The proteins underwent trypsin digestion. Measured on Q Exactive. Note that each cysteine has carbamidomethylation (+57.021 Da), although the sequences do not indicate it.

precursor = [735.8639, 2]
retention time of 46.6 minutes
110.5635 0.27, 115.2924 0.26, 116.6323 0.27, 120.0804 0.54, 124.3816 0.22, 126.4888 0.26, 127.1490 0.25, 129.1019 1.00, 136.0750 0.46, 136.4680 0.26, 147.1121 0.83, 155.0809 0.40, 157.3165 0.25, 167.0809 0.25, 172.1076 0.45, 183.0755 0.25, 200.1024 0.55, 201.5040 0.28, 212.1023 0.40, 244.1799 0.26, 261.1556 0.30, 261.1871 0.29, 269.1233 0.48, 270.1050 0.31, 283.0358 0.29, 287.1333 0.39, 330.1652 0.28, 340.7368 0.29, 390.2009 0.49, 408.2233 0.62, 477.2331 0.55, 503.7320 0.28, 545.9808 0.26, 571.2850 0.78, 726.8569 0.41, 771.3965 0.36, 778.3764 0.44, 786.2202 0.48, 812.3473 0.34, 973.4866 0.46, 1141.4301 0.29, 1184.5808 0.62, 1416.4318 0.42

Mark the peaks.
120.0804 imm(F), 129.1019 y1-H2O, 136.0750 imm(Y), 147.1121 y1, 172.1076 a2, 183.0755 b2-NH3, 200.1024 b2, 212.1023 int PN, 261.1556 y2, 269.1233 b3-H2O, 270.1050 b3-NH3, 287.1333 b3, 408.2233 y3, 571.2850 y4, 726.8569 parent-H2O 2+, 771.3965 y6, 973.4866 y8, 1184.5808 y10

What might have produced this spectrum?
1. QASPNTTTVYFNK: confident, 99%